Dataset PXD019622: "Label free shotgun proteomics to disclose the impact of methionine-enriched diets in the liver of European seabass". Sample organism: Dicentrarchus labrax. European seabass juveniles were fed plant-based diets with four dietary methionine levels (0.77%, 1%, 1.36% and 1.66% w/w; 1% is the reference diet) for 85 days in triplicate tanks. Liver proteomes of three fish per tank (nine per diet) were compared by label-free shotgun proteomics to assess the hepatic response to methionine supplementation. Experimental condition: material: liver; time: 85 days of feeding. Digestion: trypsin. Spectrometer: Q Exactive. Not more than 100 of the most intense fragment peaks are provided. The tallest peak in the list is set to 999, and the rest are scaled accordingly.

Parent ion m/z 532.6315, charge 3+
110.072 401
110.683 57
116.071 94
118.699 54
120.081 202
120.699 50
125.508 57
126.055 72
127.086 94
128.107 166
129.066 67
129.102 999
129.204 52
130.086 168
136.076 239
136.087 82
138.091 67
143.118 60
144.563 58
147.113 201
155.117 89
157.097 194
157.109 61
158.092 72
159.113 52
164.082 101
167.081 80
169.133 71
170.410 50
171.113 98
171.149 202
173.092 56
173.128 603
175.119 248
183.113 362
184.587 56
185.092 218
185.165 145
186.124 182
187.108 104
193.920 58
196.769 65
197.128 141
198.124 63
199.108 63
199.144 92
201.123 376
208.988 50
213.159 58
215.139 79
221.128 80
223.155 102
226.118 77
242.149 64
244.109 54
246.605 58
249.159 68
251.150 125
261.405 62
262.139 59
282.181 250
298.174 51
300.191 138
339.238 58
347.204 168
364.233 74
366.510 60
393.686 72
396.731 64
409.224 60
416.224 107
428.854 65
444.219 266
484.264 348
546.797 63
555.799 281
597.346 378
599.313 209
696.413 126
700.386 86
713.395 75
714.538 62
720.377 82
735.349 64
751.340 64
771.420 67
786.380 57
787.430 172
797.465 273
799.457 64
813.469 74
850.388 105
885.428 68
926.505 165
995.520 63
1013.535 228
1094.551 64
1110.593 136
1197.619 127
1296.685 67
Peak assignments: 175.119 y1, 347.204 y3, 484.264 y4, 597.346 y5, 696.413 y6, 797.465 y7, 926.505 y8, 1013.535 y9, 1110.593 y10, 555.799 y10++, 1197.619 y11, 599.313 y11++, 1296.685 y12, 201.123 b2, 300.191 b3, 157.109 y1-H2O, 158.092 y1-NH3, 995.520 y9-H2O, 546.797 y10-H2O++, 183.113 b2-H2O, 282.181 b3-H2O, 173.128 a2, 110.072 imm H
Possible sequences:
1) VTVVSPSETVLHTAR 99%
Elemental formula: C69H118N20O23; Theoretical neutral mass: 1594.8679 Da; Error: +3.0 ppm; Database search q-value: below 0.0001; Observed mass: 1594.873 Da; Order taken from the database: V1-T2, T13-A14